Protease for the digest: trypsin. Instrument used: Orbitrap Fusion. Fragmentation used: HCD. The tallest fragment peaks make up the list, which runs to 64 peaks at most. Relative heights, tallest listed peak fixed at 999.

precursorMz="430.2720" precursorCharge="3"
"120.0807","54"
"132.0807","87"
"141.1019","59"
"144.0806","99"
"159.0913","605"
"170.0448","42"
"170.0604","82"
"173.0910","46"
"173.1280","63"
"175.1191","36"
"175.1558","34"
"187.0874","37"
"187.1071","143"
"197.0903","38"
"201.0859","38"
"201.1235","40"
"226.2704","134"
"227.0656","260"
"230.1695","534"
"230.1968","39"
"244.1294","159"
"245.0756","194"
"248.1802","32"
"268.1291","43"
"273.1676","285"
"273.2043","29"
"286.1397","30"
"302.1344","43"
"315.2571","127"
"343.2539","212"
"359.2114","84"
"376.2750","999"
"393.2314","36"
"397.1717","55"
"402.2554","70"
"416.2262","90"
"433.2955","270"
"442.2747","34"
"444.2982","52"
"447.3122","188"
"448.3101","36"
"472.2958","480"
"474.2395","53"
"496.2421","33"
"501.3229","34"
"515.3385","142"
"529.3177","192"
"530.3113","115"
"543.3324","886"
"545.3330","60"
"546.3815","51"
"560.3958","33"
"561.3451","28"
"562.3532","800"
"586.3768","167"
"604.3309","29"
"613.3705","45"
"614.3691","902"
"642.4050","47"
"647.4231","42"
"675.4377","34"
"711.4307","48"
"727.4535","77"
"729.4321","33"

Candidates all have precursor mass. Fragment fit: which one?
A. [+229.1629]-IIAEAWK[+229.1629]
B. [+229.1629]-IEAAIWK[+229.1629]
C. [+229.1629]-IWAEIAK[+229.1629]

Result: B, [+229.1629]-IEAAIWK[+229.1629].

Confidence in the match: 0.95
What each peak is: 376.2750 y1; 562.3532 y2; 675.4377 y3; 343.2539 b1; 472.2958 b2; 543.3324 b3; 614.3691 b4; 727.4535 b5; 545.3330 y2-NH3; 273.1676 y2-NH3(2+); 315.2571 a1; 444.2982 a2; 515.3385 a3; 586.3768 a4; 173.0910 internal-EA-CO; 201.0859 internal-EA; 159.0913 immonium W; 230.1695 cleaved tag